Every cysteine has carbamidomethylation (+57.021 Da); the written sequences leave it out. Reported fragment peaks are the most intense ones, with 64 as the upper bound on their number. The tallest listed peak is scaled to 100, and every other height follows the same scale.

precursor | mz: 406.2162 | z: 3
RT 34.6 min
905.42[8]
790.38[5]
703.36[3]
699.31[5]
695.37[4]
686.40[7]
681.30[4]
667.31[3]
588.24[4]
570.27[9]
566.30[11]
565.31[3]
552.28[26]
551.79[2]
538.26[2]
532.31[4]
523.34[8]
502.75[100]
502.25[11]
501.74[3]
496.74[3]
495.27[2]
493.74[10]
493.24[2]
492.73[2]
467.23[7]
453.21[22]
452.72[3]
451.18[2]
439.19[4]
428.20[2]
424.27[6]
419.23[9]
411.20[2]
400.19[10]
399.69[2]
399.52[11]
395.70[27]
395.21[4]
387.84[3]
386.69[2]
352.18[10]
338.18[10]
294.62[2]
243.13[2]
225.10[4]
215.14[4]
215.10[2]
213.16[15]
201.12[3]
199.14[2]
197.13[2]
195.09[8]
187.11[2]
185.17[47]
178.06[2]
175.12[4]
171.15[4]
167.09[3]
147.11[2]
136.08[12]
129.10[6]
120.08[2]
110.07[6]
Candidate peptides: {"LVVDSHVQ[Deamidated]YR": 0.99}
Modifications: deamidation on Q8
Molecular formula: C54H85N15O17
Matched intensity: 67%
Organism: Homo sapiens
Precursor neutral mass: 1215.627 Da
Order taken from the database: none
Fragment matches: 502.75 y8 2+, 185.17 a2, 395.70 y6 2+, 552.28 y9 2+, 453.21 y7 2+, 213.16 b2, 136.08 immonium Y, 566.30 y4, 493.74 y8-H2O 2+, 352.18 y5 2+, 338.18 y2, 905.42 y7, 467.23 y3, 110.07 immonium H, 790.38 y6, 175.12 y1, 171.15 int VV-CO, 439.19 int VDSH, 225.10 int SH, 703.36 y5, 215.10 int VD, 199.14 int VV, 386.69 y6-H2O 2+, 187.11 int VD-CO
Probably co-isolated: RPAVVYIGSAGK, charge 3, m/z 406.57; its peaks: 147.11 y1, 419.23 y5, 424.27 b4, 523.34 b5, 532.31 y6, 686.40 b6, 695.37 y7

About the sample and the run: Source species: Homo sapiens. Digestion protease: trypsin. Ions fragmented via HCD.